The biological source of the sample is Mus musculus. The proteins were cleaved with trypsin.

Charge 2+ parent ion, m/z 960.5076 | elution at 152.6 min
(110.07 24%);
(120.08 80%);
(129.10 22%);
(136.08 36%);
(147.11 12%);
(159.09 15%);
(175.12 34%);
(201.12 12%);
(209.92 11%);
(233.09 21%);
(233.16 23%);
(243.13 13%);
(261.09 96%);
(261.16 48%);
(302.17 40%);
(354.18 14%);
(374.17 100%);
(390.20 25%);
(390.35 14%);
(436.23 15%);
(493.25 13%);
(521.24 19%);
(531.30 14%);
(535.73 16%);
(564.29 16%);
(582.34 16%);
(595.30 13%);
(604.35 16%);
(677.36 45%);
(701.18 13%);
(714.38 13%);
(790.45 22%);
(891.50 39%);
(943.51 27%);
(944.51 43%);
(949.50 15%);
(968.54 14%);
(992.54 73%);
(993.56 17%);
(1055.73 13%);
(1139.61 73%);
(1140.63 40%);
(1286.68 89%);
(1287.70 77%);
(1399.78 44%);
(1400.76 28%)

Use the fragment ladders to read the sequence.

Precursor at m/z 960.5076 and 2+, hence neutral mass 1919.001 Da.

Stepping through the y ions from the C-terminus, beginning from water plus a proton (19.018):
y1 175.12: +156.10 = R
y3 436.23: +261.11 = tentatively F + N, order unknown
y4 564.29: +128.06 = Q
y5 677.36: +113.07 = L/I
y6 790.45: +113.09 = L/I
y7 891.50: +101.05 = T
y8 992.54: +101.04 = T
y9 1139.61: +147.07 = F
y10 1286.68: +147.07 = F
y11 1399.78: +113.10 = L/I
Remainder from the last y ion to MH+: 520.23 = a gap, left open

Series: b; read from: N-terminus; start: a proton (1.007):
b2 261.09: +260.08 = tentatively E + M, order unknown
b3 374.17: +113.08 = L/I
b4 521.24: +147.07 = F

Together the steps give [gap 260.08]LFLFFTTLLQ[gap 261.11]R, with each open stretch written as its mass. Read L as L or I.

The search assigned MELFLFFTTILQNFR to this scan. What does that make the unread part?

ME accounts for the 260.08 gap (calc. 260.083).
NF accounts for the 261.11 gap (calc. 261.111).
Whole peptide: calculated 1919.002 Da, measured 1919.001.

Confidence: near certain
Peak labels:
imm(F) 120.08
y(1) 175.12
a(2) 233.09
internal-LF-28 233.16
internal-EL 243.13
b(2) 261.09
internal-LF 261.16
b(3) 374.17
internal-ELF 390.20
y(3) 436.23
a(4) 493.25
b(4) 521.24
y(4) 564.29
y(5) 677.36
y(6) 790.45
y(7) 891.50
y(8) 992.54
y(9) 1139.61
y(10) 1286.68
y(11) 1399.78